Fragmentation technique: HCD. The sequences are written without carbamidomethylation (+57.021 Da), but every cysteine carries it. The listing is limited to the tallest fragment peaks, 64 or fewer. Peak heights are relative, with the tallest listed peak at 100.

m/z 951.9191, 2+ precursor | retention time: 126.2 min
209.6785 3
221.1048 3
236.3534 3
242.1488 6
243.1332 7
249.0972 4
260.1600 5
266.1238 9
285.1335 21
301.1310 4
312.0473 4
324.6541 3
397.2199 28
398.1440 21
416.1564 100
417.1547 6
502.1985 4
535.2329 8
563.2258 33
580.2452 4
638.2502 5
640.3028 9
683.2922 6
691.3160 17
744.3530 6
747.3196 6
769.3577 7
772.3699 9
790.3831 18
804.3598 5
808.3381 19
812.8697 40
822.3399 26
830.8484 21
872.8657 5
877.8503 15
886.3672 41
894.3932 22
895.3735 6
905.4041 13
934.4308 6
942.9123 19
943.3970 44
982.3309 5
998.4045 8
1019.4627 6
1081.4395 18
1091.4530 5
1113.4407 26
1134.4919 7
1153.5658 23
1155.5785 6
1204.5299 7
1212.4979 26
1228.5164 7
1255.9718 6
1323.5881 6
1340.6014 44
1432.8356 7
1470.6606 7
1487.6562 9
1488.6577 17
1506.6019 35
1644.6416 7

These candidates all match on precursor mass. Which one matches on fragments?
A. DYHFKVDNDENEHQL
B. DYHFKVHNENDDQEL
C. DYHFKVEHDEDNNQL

The answer is DYHFKVDNDENEHQL, option A. Tally of matched b and y ions: 22 for A, 12 for B and 14 for C.

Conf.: very strong
Ions assigned: 260.1600: y2+, 397.2199: y3+, 640.3028: y5+, 769.3577: y6+, 998.4045: y8+, 1113.4407: y9+, 1212.4979: y10+, 1340.6014: y11+, 1487.6562: y12+, 744.3530: y12++, 812.8697: y13++, 894.3932: y14++, 416.1564: b3+, 563.2258: b4+, 691.3160: b5+, 790.3831: b6+, 905.4041: b7+, 1019.4627: b8+, 1134.4919: b9+, 1506.6019: b12+, 822.3399: b13++, 886.3672: b14++, 242.1488: y2-H2O+, 243.1332: y2-NH3+, 1323.5881: y11-NH3+, 1470.6606: y12-NH3+, 804.3598: y13-NH3++, 398.1440: b3-H2O+, 772.3699: b6-H2O+, 877.8503: b14-NH3++, 942.9123: precursor-H2O++, 943.3970: precursor-NH3++, 266.1238: int(HQ), 285.1335: int(HF), 301.1310: int(YH)